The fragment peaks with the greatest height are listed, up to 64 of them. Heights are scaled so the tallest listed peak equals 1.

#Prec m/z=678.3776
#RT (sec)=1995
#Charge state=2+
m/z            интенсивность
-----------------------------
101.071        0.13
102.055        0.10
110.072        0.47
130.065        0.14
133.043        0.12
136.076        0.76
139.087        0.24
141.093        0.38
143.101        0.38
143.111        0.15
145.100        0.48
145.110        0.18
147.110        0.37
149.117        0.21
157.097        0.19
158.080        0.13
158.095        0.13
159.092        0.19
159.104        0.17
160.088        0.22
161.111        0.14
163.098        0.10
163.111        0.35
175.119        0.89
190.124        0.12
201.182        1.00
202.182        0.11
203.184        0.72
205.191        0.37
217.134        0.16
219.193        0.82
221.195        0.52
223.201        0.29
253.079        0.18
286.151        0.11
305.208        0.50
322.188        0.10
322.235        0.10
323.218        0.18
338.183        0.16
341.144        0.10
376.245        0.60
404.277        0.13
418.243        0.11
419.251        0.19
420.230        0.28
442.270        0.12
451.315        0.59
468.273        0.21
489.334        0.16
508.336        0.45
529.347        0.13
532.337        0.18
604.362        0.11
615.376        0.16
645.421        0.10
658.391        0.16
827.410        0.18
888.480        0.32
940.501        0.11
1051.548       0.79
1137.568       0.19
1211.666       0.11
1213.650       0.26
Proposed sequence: (itraq8)-YTEEIIQR - 98%
Formula: C53[13C]7H98N15[15N]O19
Calculated mass: 1354.7399 Da
Matched intensity: 18%
Bond coverage: 5 of 7
Order taken from the database: T2-E3, I6-Q7
Annotation: 101.071: Q immonium | 102.055: E immonium | 136.076: Y immonium | 158.095: y1-NH3 | 175.119: y1 | 286.151: y2-NH3 | 468.273: b1 | 529.347: y4 | 658.391: y5 | 827.410: b4 | 888.480: y7 | 940.501: b5

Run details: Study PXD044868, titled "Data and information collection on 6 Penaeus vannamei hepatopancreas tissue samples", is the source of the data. The specimen is from Penaeus vannamei. Conditions of this sample: material: hepatopancreas; treatment: white spot syndrome virus infection; time: 12 h post infection. Enzyme: trypsin. Acquisition instrument: Q Exactive HF.